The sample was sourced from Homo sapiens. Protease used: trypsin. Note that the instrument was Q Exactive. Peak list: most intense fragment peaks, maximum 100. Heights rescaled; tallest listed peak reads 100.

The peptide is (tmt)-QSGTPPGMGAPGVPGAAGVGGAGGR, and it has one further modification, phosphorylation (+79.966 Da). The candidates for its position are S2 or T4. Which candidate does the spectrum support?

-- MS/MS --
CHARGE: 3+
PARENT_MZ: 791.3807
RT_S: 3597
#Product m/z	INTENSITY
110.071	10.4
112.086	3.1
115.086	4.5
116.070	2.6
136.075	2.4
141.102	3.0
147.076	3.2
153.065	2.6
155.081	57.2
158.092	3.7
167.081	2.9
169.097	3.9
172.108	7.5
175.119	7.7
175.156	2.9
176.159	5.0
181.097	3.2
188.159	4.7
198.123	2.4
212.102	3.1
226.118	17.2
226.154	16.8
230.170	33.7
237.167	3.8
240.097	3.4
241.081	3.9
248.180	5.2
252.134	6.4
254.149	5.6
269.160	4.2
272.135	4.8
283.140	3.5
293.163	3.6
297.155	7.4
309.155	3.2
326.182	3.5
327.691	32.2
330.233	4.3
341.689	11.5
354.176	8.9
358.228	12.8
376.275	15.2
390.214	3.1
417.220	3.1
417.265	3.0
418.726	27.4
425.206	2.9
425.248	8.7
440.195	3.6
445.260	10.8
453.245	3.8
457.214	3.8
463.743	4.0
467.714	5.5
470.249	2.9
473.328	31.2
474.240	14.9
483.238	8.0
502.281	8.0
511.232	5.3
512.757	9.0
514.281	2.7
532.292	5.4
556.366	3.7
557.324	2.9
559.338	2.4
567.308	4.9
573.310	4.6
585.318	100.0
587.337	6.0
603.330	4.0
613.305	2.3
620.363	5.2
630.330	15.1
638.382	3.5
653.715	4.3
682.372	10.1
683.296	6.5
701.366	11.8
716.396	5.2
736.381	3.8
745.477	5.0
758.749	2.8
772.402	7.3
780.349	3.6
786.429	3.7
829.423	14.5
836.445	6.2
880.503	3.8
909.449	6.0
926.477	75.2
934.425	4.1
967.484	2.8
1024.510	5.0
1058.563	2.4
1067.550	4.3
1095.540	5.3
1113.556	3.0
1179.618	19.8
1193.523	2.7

The modification sits at T4, so the peptide is (tmt)-QSGT(ph)PPGMGAPGVPGAAGVGGAGGR. Placement on T4 fits b2 at 445.260 and b3 at 502.281; placement on S2 does not.

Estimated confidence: 0.99
Labelled peaks: 112.086 [imm. R-17] | 141.102 [AP-28 internal] | 155.081 [PG internal] | 158.092 [y1-17] | 169.097 [AP internal] | 175.119 [y1] | 226.118 [GAP internal] | 230.170 [intact tag] | 252.134 [PPG internal] | 254.149 [PGV internal] | 272.135 [y3-17] | 283.140 [GAPG internal] | 297.155 [PGAA internal] | 330.233 [a1] | 354.176 [PGAAG internal] | 358.228 [b1] | 417.220 [y5] | 417.265 [a2] | 440.195 [PPGMG internal] | 445.260 [b2] | 453.245 [PGAAGV internal] | 457.214 [y6-17] | 463.743 [y12(2+)] | 474.240 [y6] | 502.281 [b3] | 511.232 [PPGMGA internal] | 573.310 [y7] | 585.318 [b4-98] | 613.305 [y8-17] | 630.330 [y8] | 682.372 [b5-98] | 683.296 [b4] | 701.366 [y9] | 772.402 [y10] | 780.349 [b5] | 829.423 [y11] | 836.445 [b7-98] | 909.449 [y12-17] | 926.477 [y12] | 934.425 [b7] | 967.484 [b8-98] | 1024.510 [b9-98] | 1095.540 [b10-98] | 1179.618 [y15] | 1193.523 [b10]